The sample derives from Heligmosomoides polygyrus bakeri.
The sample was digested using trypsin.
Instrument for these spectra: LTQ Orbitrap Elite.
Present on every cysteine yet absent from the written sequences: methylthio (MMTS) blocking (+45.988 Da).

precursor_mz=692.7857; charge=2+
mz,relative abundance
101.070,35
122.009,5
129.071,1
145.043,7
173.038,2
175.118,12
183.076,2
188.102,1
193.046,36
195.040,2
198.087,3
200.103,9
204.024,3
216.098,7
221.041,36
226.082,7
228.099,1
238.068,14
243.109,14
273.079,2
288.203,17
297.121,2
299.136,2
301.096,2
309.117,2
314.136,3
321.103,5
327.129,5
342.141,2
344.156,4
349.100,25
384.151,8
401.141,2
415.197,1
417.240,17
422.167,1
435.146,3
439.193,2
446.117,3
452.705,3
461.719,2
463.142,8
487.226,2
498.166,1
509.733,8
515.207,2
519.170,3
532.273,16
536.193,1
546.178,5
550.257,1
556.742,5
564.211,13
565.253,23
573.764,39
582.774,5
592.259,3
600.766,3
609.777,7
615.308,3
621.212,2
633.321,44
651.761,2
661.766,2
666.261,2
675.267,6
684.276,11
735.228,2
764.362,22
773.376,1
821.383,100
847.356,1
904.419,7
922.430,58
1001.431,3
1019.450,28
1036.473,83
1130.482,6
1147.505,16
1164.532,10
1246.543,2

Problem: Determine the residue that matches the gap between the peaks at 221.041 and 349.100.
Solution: The residue matching the gap of 128.059 is glutamine (Q), residue mass 128.059.

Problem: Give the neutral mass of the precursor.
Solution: Multiplying (m/z − 1.00728) by 2 gives a neutral mass of 1383.557 Da.

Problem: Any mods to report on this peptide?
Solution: No, there is none to report.

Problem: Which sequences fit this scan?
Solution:
- CAQNTGMTDELR	confident, 99%

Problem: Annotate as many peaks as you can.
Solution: 821.383 = y7 | 1036.473 = y9 | 922.430 = y8 | 633.321 = y5 | 573.764 = y10-H2O++ | 193.046 = a2 | 221.041 = b2 | 101.070 = Imm-Q | 1019.450 = y9-NH3 | 349.100 = b3 | 764.362 = y6 | 288.203 = y2 | 532.273 = y4 | 1147.505 = y10-NH3 | 243.109 = internal QN | 175.118 = y1 | 684.276 = precursor-NH3++ | 1164.532 = y10 | 200.103 = internal AQ | 463.142 = b4 | 509.733 = y9-H2O++ | 216.098 = internal NT | 609.777 = y11-NH3++ | 904.419 = y8-H2O | 122.009 = a1 | 546.178 = b5-H2O | 582.774 = y10++ | 321.103 = a3 | 344.156 = internal QNT | 446.117 = b4-NH3 | 615.308 = y5-H2O | 198.087 = internal NT-H2O | 435.146 = a4 | 461.719 = y8++ | 735.228 = b7-NH3 | 621.212 = b6 | 415.197 = internal AQNT | 188.102 = internal NT-CO

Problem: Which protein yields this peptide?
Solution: SCP domain-containing protein (HPBE_LOCUS4593, A0A183FE39), residues 236 to 247.

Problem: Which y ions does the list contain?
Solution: y1, y2, y4, y5, y6, y7, y8, y9 and y10.